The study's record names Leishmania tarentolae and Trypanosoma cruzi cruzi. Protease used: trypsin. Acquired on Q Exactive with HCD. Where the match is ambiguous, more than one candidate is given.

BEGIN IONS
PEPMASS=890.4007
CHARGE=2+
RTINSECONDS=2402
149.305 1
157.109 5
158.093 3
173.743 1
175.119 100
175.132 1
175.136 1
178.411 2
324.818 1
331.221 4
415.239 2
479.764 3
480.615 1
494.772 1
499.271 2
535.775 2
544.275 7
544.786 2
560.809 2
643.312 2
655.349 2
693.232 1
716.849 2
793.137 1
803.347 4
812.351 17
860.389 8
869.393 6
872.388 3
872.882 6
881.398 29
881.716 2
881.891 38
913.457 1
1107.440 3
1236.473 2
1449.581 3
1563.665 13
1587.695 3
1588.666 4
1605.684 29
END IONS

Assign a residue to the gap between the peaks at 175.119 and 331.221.
The spacing of 156.102 matches arginine (R), whose residue mass is 156.101.

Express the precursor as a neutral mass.
M = (m/z − 1.00728) × 2 = 1778.787 Da.

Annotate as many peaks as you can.
y1+ +R 175.12
y2+ +R 331.22
y7++ 479.76
y11++ 716.85
b10+ 1236.47
b12+ +VN 1449.58
b13+ +R 1605.68
b13++ 803.35
y1-H2O+ 157.11
y1-NH3+ 158.09
y8-NH3++ 535.78
y10-H2O++ 643.31
b13-NH3+ 1588.67
precursor-H2O++ 881.40
precursor-NH3++ 881.89

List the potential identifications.
* SMEETDEEREVNRR (confident, 99%)